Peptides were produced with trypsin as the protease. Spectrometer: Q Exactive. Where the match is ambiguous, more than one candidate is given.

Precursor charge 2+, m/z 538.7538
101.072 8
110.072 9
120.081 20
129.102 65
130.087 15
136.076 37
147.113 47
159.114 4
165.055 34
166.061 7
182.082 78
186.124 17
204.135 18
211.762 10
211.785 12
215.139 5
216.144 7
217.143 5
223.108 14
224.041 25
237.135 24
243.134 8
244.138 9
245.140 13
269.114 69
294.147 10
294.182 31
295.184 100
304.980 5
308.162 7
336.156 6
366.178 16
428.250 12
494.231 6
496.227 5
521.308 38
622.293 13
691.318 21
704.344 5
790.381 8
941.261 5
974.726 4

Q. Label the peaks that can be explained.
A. 182.082 is y1 +Y, 269.114 is y2 +S, 237.135 is b2 +VH, 366.178 is b3 +E, 494.231 is b4 +Q, 622.293 is b5 +Q, 691.318 is b6-H2O, 790.381 is b7-H2O, 101.072 is immonium Q, 110.072 is immonium H, 136.076 is immonium Y

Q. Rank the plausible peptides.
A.
#1 VHEQQSVSY [99%]

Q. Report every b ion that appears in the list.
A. b2, b3, b4 and b5.

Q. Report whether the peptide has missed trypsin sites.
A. None.

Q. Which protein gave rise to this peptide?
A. Ribose-phosphate pyrophosphokinase (prs, P14193), residues 306 to 314.